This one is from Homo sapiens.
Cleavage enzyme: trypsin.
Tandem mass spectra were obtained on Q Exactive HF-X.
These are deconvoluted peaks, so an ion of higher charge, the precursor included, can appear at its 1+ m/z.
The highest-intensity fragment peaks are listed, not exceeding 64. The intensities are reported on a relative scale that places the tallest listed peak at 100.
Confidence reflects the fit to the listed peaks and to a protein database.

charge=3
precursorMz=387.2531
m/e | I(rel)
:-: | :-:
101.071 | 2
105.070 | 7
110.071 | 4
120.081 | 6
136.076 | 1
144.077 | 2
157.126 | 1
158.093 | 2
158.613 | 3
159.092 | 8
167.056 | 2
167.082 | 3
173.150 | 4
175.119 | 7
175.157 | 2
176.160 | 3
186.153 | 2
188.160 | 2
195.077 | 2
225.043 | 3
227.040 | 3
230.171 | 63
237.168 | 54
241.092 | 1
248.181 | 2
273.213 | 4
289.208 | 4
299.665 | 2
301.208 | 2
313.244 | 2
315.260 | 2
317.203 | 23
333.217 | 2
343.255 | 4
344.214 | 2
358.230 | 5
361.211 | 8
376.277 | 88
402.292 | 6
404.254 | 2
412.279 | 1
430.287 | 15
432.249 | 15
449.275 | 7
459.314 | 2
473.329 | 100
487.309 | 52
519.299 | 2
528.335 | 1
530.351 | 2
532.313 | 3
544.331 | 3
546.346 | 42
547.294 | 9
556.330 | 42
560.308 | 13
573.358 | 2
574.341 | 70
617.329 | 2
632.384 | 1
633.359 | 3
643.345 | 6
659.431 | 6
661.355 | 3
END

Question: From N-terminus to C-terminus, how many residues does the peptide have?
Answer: The peptide is 7 residues long.

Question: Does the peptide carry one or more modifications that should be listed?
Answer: Yes, namely a TMT 6/10/11-plex tag on the N-terminus and a TMT 6/10/11-plex tag on K7.

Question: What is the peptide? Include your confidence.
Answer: [TMT6plex]-SLGSLPK[TMT6plex] (fairly confident)

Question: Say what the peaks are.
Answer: 230.171 = whole tag | 237.168 = y2 2+ | 289.208 = a1 | 317.203 = b1 | 376.277 = y1 | 402.292 = a2 | 412.279 = b2-H2O | 430.287 = b2 | 459.314 = a3 | 473.329 = y2 | 487.309 = b3 | 546.346 = a4 | 556.330 = b4-H2O | 574.341 = b4

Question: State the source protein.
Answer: Elongin-A (ELOA, Q14241), residues 384 to 390.

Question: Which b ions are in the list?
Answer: b1, b2, b3 and b4.

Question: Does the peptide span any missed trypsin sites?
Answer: Missed cleavages: none.

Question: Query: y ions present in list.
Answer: y1 and y2.